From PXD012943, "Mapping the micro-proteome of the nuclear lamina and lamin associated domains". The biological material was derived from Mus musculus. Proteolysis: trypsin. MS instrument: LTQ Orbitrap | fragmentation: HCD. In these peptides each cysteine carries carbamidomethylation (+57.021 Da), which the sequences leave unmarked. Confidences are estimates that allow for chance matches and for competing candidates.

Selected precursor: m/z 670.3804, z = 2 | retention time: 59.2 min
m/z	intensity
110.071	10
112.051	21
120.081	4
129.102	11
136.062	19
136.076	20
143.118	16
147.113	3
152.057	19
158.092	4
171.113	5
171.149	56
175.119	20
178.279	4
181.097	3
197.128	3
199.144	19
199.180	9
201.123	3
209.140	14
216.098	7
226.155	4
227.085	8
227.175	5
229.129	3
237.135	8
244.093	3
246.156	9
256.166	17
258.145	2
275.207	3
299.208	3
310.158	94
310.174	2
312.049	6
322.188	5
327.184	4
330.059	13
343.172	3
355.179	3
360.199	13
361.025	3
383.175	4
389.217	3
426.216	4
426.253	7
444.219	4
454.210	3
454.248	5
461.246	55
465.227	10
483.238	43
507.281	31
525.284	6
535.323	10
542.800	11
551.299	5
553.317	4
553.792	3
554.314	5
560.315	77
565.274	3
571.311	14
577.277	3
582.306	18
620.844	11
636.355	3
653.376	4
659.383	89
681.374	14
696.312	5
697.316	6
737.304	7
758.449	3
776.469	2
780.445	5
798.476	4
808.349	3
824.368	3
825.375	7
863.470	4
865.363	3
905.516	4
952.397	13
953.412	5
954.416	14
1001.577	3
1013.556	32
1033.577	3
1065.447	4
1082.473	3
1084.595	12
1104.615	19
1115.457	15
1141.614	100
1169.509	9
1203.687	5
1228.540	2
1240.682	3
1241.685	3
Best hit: VVGAK(+226.08)VVTNAR
Certainty: 0.90
Modifications: biotinylation on K5 | Theoretical neutral mass: 1338.7442 Da | Precursor error: +1.5 ppm | Cleavages seen: 10 of 10 | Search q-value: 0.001 | Source protein: Scaffold attachment factor B1 (Safb, D3YXK2) | Protein positions: 454-464 | Taxon: Mus musculus | Neutral mass: 1338.746 Da
Peak assignments: 158.09 y1-NH3 | 171.15 a2 | 175.12 y1 | 199.14 b2 | 201.12 internal VT | 216.10 internal TN | 229.13 y2-NH3 | 246.16 y2 | 256.17 b3 | 343.17 y3-NH3 | 360.20 y3 | 426.22 internal AK(+226.08) | 426.25 internal K(+226.08)V-CO | 444.22 y4-NH3 | 454.25 internal K(+226.08)V | 461.25 y4 | 483.24 internal GAK(+226.08) | 507.28 y7(2+) | 525.28 internal AK(+226.08)V | 542.80 y8(2+) | 553.32 internal K(+226.08)VV | 560.32 y5 | 571.31 y9(2+) | 582.31 internal VGAK(+226.08) | 620.84 y10(2+) | 653.38 a5 | 659.38 y6 | 681.37 b5 | 780.45 b6 | 1013.56 y7 | 1084.60 y8 | 1141.61 y9 | 1240.68 y10 | 1241.69 y10 isotope